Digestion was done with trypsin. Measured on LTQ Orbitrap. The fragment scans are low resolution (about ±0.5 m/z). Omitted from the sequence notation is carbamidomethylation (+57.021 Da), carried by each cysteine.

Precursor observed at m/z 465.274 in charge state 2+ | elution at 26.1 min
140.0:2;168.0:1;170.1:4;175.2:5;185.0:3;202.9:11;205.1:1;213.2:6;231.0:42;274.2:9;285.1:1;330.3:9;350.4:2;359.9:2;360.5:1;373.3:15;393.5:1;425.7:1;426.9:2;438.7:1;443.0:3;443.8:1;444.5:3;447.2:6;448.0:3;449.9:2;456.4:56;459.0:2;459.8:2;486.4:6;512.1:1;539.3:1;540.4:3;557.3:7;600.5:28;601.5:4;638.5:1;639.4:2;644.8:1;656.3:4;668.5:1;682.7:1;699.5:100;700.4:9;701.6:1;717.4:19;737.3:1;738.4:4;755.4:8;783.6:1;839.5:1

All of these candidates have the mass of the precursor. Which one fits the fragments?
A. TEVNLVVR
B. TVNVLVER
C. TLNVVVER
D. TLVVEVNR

Chosen: A (TEVNLVVR).

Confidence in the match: 0.99
Peak assignments:
* 175.2 = y1+
* 202.9 = a2+
* 213.2 = b2-H2O+
* 231.0 = b2+
* 274.2 = y2+
* 330.3 = b3+
* 350.4 = y6++
* 373.3 = y3+
* 444.5 = b4+
* 456.4 = p-H2O++
* 486.4 = y4+
* 540.4 = b5-NH3+
* 557.3 = b5+
* 600.5 = y5+
* 601.5 = y5+ iso1
* 639.4 = b6-NH3+
* 656.3 = b6+
* 699.5 = y6+
* 700.4 = y6+ iso1
* 738.4 = b7-NH3+
* 755.4 = b7+